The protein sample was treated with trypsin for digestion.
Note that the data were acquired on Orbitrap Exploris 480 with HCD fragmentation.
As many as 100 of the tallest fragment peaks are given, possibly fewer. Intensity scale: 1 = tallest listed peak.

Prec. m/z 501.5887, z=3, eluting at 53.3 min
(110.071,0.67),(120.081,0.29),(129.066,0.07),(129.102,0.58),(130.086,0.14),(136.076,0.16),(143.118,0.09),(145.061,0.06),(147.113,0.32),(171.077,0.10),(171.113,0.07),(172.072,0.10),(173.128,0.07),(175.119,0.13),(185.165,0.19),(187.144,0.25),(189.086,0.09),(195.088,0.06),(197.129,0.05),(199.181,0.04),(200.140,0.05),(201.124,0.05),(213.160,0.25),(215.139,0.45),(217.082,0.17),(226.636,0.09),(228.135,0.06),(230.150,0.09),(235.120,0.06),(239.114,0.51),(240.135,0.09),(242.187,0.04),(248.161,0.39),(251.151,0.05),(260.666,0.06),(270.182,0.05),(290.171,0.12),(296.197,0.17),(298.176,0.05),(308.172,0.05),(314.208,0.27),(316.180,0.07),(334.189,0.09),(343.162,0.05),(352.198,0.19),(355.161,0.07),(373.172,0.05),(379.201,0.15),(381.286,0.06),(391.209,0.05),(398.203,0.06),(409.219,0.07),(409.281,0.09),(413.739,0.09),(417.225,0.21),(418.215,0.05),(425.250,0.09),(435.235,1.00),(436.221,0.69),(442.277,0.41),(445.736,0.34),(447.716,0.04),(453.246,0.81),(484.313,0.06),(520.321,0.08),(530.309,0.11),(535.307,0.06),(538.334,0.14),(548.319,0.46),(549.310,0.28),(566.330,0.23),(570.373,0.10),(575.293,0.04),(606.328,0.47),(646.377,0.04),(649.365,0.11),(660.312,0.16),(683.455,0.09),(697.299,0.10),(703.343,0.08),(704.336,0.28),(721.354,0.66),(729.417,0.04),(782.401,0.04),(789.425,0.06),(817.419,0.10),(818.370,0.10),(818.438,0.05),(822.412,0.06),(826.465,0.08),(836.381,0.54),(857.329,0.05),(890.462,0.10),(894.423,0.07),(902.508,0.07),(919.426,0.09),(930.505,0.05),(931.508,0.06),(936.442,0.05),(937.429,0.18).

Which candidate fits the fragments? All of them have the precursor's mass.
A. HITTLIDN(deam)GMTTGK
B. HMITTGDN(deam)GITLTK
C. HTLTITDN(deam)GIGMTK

Option C: HTLTITDN(deam)GIGMTK. b and y ions matched in the spectrum: 7 for A, 2 for B and 15 for C.

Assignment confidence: confident
Explained peaks: 110.071 is Imm-H | 129.102 is y1-H2O | 130.086 is y1-NH3 | 143.118 is internal GI-CO | 147.113 is y1 | 171.113 is internal GI | 187.144 is internal TL-CO | 189.086 is internal TD-CO | 197.129 is internal TL-H2O | 215.139 is internal TL | 217.082 is internal TD | 228.135 is internal GIG | 230.150 is y2-H2O | 239.114 is b2 | 248.161 is y2 | 334.189 is b6²⁺ | 343.162 is internal N(deam)GIG | 352.198 is b3 | 379.201 is y3 | 418.215 is y4-H2O | 425.250 is a4 | 435.235 is b4-H2O | 436.221 is y4 | 453.246 is b4 | 538.334 is a5 | 548.319 is b5-H2O | 549.310 is y5 | 566.330 is b5 | 606.328 is y6 | 649.365 is b6-H2O | 703.343 is y7-H2O | 721.354 is y7 | 782.401 is b7 | 818.370 is y8-H2O | 836.381 is y8 | 919.426 is y9-H2O | 936.442 is b9-H2O | 937.429 is y9